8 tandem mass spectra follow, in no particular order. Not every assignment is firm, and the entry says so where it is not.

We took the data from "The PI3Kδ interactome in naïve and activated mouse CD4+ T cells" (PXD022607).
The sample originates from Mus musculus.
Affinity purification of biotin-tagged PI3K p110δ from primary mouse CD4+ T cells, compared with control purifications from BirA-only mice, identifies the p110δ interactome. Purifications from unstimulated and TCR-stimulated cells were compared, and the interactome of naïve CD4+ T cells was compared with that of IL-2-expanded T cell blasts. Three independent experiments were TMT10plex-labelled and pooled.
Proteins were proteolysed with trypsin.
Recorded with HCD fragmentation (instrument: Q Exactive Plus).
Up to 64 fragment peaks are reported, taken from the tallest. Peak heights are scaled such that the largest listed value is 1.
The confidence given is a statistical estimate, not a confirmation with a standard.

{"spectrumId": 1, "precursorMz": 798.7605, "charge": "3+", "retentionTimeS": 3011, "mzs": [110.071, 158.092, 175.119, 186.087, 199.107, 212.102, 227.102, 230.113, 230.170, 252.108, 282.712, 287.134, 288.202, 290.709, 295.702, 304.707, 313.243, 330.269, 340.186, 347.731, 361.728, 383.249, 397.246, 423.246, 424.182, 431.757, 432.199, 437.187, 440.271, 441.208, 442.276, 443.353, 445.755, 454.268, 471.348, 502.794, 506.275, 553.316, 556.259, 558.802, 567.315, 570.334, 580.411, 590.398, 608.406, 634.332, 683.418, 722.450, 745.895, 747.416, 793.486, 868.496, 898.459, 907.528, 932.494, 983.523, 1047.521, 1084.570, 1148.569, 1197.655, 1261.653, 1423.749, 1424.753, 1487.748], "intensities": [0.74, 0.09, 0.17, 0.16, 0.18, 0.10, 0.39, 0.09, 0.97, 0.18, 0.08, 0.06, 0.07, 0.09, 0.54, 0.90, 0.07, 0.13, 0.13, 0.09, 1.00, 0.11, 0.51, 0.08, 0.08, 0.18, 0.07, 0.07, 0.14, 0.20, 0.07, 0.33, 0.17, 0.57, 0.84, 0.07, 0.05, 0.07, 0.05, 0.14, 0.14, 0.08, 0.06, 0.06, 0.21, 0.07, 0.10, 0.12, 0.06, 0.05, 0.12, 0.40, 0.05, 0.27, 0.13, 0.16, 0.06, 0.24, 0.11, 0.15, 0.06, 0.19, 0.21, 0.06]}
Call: [TMT6plex]-KIHNANPELTDGQIQAM[Oxidation]LR - strong
Cleavages seen: 15 of 18
Precursor neutral mass: 2393.260 Da
Order not shown by the fragments: K1-I2, G12-Q13, A16-M17
Peak labels: 175.119 [y1], 288.202 [y2], 506.275 [y4], 634.332 [y5], 747.416 [y6], 932.494 [y8], 1047.521 [y9], 1148.569 [y10], 1261.653 [y11], 1487.748 [y13], 471.348 [b2], 608.406 [b3], 304.707 [b3^2], 722.450 [b4], 361.728 [b4^2], 793.486 [b5], 397.246 [b5^2], 907.528 [b6], 454.268 [b6^2], 502.794 [b7^2], 567.315 [b8^2], 158.092 [y1-NH3], 442.276 [y4-CH4SO], 570.334 [y5-CH4SO], 683.418 [y6-CH4SO], 868.496 [y8-CH4SO], 983.523 [y9-CH4SO], 1084.570 [y10-CH4SO], 1197.655 [y11-CH4SO], 1423.749 [y13-CH4SO], 590.398 [b3-H2O], 295.702 [b3-H2O^2], 445.755 [b6-NH3^2], 558.802 [b8-NH3^2], 330.269 [a1], 443.353 [a2], 580.411 [a3], 186.087 [int NA], 199.107 [int PE-CO], 212.102 [int NP], 227.102 [int PE], 252.108 [int HN], 340.186 [int PEL], 437.187 [int HNAN], 556.259 [int PELTD], 110.071 [imm H], 230.170 [tag ion], 1424.753 [y13-CH4SO 13C]

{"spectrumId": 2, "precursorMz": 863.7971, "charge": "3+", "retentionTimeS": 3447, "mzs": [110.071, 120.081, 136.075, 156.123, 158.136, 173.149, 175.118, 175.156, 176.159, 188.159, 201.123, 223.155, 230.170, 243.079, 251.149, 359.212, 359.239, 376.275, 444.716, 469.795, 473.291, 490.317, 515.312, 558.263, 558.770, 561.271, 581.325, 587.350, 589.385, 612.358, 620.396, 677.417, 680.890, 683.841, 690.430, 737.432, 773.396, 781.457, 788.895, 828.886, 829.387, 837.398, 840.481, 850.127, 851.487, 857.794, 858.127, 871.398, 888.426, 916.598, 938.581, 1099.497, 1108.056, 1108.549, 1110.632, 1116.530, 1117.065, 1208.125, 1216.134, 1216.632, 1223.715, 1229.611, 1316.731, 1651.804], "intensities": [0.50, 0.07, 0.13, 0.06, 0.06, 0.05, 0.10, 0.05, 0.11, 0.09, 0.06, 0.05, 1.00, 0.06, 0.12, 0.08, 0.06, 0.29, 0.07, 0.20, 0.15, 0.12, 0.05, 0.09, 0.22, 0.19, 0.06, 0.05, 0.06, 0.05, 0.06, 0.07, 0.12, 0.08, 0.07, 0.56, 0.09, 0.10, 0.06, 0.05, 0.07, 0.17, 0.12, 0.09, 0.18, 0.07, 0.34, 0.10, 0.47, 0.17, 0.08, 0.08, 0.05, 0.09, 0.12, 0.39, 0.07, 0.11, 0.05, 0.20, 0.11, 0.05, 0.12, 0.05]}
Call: [TMT6plex]-EREEDIDLHLGDILTVNK[TMT6plex] with a sodium ion in place of a proton (+21.982 Da) (unlocalised) - strong
Precursor neutral mass: 2588.369 Da
Peak labels: 376.275 [y1], 490.317 [y2], 589.385 [y3], 690.430 [y4], 916.598 [y6], 1110.632 [y8], 1223.715 [y9], 612.358 [y9^2], 680.890 [y10^2], 737.432 [y11^2], 851.487 [y13^2], 359.212 [b1], 515.312 [b2], 773.396 [b4], 888.426 [b5], 444.716 [b5^2], 1116.530 [b7], 558.770 [b7^2], 1229.611 [b8], 683.841 [b9^2], 837.398 [b12^2], 473.291 [y2-NH3], 871.398 [b5-NH3], 1099.497 [b7-NH3], 828.886 [b12-NH3^2], 857.794 [precursor-H2O^3], 858.127 [precursor-NH3^3], 201.123 [int TV], 223.155 [int LH-CO], 251.149 [int LH], 110.071 [imm H], 230.170 [tag ion], 829.387 [b12-NH3^2 13C]

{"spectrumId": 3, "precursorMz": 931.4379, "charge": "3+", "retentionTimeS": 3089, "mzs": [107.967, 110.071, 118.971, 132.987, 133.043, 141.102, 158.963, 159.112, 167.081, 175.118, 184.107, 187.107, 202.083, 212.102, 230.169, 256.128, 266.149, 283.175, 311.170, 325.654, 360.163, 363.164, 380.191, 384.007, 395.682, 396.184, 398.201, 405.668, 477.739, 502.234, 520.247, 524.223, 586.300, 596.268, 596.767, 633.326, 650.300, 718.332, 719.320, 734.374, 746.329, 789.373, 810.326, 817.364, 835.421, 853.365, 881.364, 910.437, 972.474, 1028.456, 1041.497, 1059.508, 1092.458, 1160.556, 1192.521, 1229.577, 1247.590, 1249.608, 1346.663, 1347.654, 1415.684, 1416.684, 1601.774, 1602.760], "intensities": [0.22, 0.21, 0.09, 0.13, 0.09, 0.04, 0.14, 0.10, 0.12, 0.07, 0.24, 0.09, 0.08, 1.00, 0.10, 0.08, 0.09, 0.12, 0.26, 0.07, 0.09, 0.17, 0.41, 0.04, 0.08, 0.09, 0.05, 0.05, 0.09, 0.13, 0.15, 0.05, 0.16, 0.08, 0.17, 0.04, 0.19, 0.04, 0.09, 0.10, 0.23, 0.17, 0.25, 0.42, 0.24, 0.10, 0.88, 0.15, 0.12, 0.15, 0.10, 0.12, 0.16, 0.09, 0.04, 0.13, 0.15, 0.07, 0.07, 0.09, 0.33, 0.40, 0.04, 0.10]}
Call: [TMT6plex]-M[Oxidation]SGEC[Carbamidomethyl]APNVSVS[Dehydrated]VSTSHTTISGGGSR - moderate; alternatively [TMT6plex]-M[Oxidation]SGEC[Carbamidomethyl]APNVS[Dehydrated]VSVSTSHTTISGGGSR - very weak
Positional isomers that this scan does not fully resolve.
Precursor neutral mass: 2791.292 Da
Peak labels, assuming the first: 175.118 [y1], 520.247 [y6], 633.326 [y7], 734.374 [y8], 835.421 [y9], 972.474 [y10], 1059.508 [y11], 1160.556 [y12], 1247.590 [y13], 1346.663 [y14], 1415.684 [y15], 1601.774 [y17], 650.300 [b4], 810.326 [b5], 881.364 [b6], 1092.458 [b8], 502.234 [y6-H2O], 477.739 [y10-H2O^2], 1041.497 [y11-H2O], 1229.577 [y13-H2O], 586.300 [b4-CH4SO], 746.329 [b5-CH4SO], 817.364 [b6-CH4SO], 1028.456 [b8-CH4SO], 853.365 [a6], 202.083 [int SGG], 256.128 [int SVS[Dehydrated]], 311.170 [int PNV], 398.201 [int PNVS], 110.071 [imm H], 133.043 [imm C(cam)], 230.169 [tag ion], 1347.654 [y14 13C], 1416.684 [y15 13C]

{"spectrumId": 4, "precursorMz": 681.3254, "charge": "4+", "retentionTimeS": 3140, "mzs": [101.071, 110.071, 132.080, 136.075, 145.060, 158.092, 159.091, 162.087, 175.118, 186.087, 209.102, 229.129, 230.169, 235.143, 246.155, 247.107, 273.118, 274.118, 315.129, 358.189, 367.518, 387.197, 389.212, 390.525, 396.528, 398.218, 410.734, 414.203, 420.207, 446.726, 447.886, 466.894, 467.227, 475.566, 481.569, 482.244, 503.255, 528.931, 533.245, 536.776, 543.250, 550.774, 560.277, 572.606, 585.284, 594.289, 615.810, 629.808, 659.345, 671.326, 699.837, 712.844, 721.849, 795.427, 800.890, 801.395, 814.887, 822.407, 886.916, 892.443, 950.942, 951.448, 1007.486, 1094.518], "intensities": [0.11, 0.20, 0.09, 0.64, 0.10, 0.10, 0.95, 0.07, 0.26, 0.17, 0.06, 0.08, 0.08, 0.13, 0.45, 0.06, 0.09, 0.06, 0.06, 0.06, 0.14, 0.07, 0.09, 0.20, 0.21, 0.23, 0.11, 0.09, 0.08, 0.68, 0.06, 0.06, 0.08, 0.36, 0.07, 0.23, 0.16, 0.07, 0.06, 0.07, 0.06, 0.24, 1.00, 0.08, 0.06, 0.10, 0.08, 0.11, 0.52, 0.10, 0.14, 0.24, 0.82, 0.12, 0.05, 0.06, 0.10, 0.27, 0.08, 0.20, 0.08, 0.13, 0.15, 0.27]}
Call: [TMT6plex]-NNYRN[Ammonia-loss]AHSATTWSGQYVGGAEAR - weak; alternatively [TMT6plex]-NN[Ammonia-loss]YRNAHSATTWSGQYVGGAEAR - very weak; alternatively [TMT6plex]-N[Ammonia-loss]NYRNAHSATTWSGQYVGGAEAR - very weak
Positional isomers that this scan does not fully resolve.
Precursor neutral mass: 2721.272 Da
Peak labels, assuming the first: 175.118 [y1], 246.155 [y2], 503.255 [y5], 560.277 [y6], 659.345 [y7], 822.407 [y8], 1007.486 [y10], 1094.518 [y11], 389.212 [b4^2], 585.284 [b8^2], 390.525 [b8^3], 414.203 [b9^3], 671.326 [b10^2], 447.886 [b10^3], 721.849 [b11^2], 481.569 [b11^3], 814.887 [b12^2], 572.606 [b13^3], 886.916 [b14^2], 950.942 [b15^2], 158.092 [y1-NH3], 229.129 [y2-NH3], 543.250 [y6-NH3], 467.227 [y9-NH3^2], 712.844 [b11-H2O^2], 145.060 [int SG], 186.087 [int GQ], 209.102 [int AH], 273.118 [int SGQ], 274.118 [int WS], 315.129 [int GGAE], 101.071 [imm Q], 110.071 [imm H], 136.075 [imm Y], 159.091 [imm W], 230.169 [tag ion], 951.448 [b15^2 13C]

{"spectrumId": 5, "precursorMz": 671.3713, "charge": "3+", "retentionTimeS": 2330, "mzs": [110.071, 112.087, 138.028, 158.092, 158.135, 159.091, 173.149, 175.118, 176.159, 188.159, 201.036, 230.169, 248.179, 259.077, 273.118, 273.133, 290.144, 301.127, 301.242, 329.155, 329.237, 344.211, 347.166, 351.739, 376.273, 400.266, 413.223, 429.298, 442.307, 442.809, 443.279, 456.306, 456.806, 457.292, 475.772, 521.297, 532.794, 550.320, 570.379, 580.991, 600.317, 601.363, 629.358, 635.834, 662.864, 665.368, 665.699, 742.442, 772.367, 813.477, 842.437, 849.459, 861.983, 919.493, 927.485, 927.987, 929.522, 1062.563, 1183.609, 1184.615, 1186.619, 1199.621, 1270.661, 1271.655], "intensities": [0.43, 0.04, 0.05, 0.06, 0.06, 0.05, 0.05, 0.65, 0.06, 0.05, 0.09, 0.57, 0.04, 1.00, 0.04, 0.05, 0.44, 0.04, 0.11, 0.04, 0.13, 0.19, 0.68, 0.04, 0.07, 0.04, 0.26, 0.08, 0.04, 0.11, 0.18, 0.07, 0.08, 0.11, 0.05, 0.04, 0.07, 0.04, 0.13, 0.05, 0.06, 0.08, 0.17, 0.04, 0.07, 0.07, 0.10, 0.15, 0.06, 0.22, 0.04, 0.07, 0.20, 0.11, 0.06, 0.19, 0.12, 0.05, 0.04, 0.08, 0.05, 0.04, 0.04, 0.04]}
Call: [TMT6plex]-VNWLAHNVSK[TMT6plex]DN[Deamidated]R - very strong
Cleavages seen: 10 of 12
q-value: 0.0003
Precursor neutral mass: 2011.092 Da
Order not shown by the fragments: S9-D11
Peak labels: 175.118 [y1], 290.144 [y2], 849.459 [y5], 1062.563 [y7], 1199.621 [y8], 600.317 [y8^2], 1270.661 [y9], 635.834 [y9^2], 842.437 [y12^2], 329.237 [b1], 443.279 [b2], 629.358 [b3], 742.442 [b4], 813.477 [b5], 475.772 [b6^2], 532.794 [b7^2], 861.983 [b11^2], 919.493 [b12^2], 158.092 [y1-NH3], 273.118 [y2-NH3], 301.242 [a1], 601.363 [a3], 665.368 [precursor-H2O^3], 665.699 [precursor-NH3^3], 273.133 [int NW-CO], 301.127 [int NW], 110.071 [imm H], 112.087 [imm R-NH3], 159.091 [imm W], 230.169 [tag ion], 1271.655 [y9 13C]

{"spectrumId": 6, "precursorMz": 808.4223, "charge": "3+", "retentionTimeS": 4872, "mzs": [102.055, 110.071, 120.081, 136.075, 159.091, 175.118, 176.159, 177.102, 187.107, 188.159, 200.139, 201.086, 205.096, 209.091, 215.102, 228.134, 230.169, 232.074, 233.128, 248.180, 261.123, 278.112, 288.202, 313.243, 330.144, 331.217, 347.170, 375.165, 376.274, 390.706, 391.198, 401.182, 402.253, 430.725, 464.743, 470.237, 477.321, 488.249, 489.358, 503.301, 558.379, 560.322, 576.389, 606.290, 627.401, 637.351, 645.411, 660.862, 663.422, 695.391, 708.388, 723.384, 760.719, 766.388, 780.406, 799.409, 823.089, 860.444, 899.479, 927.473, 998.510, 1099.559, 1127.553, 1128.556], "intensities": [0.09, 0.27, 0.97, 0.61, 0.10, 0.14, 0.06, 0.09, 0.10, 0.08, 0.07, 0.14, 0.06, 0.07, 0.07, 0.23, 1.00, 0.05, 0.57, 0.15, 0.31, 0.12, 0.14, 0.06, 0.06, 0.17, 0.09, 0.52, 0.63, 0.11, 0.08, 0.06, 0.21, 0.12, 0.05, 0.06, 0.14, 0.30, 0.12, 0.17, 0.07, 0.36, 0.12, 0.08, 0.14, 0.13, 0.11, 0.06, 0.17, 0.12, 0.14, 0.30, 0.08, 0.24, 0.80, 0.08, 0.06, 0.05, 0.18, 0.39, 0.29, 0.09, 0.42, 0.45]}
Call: [TMT6plex]-TATGYGFAEPYN[Ammonia-loss]LYSSLK[TMT6plex] - moderate
Precursor neutral mass: 2422.245 Da
Peak labels: 376.274 [y1], 489.358 [y2], 576.389 [y3], 663.422 [y4], 331.217 [b1], 402.253 [b2], 503.301 [b3], 560.322 [b4], 723.384 [b5], 780.406 [b6], 927.473 [b7], 998.510 [b8], 1127.553 [b9], 558.379 [y3-H2O], 645.411 [y4-H2O], 695.391 [a5], 899.479 [a7], 1099.559 [a9], 177.102 [int GF-CO], 201.086 [int AE], 205.096 [int GF], 233.128 [int PY-CO], 261.123 [int PY], 278.112 [int GYG], 102.055 [imm E], 120.081 [imm F], 136.075 [imm Y], 230.169 [tag ion], 1128.556 [b9 13C]

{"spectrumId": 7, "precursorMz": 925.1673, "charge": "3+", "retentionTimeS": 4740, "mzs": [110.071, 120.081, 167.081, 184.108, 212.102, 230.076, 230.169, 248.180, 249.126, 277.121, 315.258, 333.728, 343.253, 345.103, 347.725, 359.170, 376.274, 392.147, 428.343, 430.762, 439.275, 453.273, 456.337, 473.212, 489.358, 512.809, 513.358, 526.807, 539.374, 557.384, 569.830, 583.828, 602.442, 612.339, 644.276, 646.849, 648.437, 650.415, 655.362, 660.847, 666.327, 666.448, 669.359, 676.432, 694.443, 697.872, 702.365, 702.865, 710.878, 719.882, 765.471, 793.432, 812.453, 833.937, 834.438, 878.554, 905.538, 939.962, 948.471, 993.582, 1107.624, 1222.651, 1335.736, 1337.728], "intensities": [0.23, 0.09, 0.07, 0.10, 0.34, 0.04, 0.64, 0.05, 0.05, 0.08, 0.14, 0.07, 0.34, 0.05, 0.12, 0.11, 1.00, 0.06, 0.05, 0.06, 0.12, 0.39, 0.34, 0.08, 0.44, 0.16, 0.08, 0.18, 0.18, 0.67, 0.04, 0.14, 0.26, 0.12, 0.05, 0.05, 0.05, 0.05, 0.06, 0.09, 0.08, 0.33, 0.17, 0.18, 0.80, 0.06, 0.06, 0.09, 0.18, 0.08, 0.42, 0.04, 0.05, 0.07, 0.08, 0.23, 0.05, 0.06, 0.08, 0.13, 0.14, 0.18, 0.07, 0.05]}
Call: [TMT6plex]-IITHPNFNGNTLDNDIM[Dioxidation]LIK[TMT6plex] - strong
Cleavages seen: 18 of 19
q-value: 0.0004
Precursor neutral mass: 2772.480 Da
Order not shown by the fragments: P5-N6
Peak labels: 376.274 [y1], 489.358 [y2], 602.442 [y3], 765.471 [y4], 878.554 [y5], 993.582 [y6], 1107.624 [y7], 1222.651 [y8], 1335.736 [y9], 343.253 [b1], 456.337 [b2], 557.384 [b3], 694.443 [b4], 347.725 [b4^2], 905.538 [b6], 453.273 [b6^2], 526.807 [b7^2], 583.828 [b8^2], 612.339 [b9^2], 669.359 [b10^2], 719.882 [b11^2], 833.937 [b13^2], 948.471 [b15^2], 539.374 [b3-H2O], 676.432 [b4-H2O], 660.847 [b10-NH3^2], 710.878 [b11-H2O^2], 939.962 [b15-NH3^2], 315.258 [a1], 428.343 [a2], 666.448 [a4], 184.108 [int PN-CO], 212.102 [int PN], 230.076 [int DN], 249.126 [int IM[Dioxidation]-CO], 277.121 [int IM[Dioxidation]], 345.103 [int DND], 359.170 [int PNF], 392.147 [int DIM[Dioxidation]], 473.212 [int PNFN], 644.276 [int PNFNGN], 110.071 [imm H], 120.081 [imm F], 230.169 [tag ion], 834.438 [b13^2 13C]

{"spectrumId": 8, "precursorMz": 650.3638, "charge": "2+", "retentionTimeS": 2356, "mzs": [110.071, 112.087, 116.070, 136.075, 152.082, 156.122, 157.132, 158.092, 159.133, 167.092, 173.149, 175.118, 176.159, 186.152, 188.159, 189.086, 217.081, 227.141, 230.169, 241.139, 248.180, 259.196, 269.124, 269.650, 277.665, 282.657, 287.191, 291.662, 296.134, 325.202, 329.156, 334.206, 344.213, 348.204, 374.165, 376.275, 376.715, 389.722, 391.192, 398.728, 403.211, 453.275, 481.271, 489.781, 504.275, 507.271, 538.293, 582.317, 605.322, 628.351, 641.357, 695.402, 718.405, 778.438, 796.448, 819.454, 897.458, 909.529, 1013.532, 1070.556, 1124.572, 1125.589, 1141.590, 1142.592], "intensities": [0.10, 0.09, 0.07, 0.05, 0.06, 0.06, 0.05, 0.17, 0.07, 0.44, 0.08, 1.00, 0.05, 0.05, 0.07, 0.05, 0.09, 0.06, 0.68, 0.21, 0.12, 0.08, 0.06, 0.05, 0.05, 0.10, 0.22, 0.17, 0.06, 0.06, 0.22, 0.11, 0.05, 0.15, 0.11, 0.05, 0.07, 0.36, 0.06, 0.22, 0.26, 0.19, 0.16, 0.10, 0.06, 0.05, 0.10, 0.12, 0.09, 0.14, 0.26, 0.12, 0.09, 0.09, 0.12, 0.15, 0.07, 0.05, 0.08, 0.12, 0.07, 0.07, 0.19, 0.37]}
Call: [TMT6plex]-GH[Carbamidomethyl]TLTLSER - strong
Cleavages seen: 7 of 8
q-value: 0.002
Precursor neutral mass: 1298.713 Da
Order not shown by the fragments: S7-E8
Peak labels: 175.118 [y1], 391.192 [y3], 504.275 [y4], 605.322 [y5], 718.405 [y6], 819.454 [y7], 1013.532 [y8], 507.271 [y8^2], 287.191 [b1], 481.271 [b2], 582.317 [b3], 695.402 [b4], 348.204 [b4^2], 796.448 [b5], 398.728 [b5^2], 909.529 [b6], 158.092 [y1-NH3], 374.165 [y3-NH3], 778.438 [b5-H2O], 389.722 [b5-H2O^2], 489.781 [b7-H2O^2], 259.196 [a1], 453.275 [a2], 641.357 [precursor-H2O^2], 189.086 [int SE-CO], 217.081 [int SE], 296.134 [int H[Carbamidomethyl]T], 110.071 [imm H], 112.087 [imm R-NH3], 230.169 [tag ion]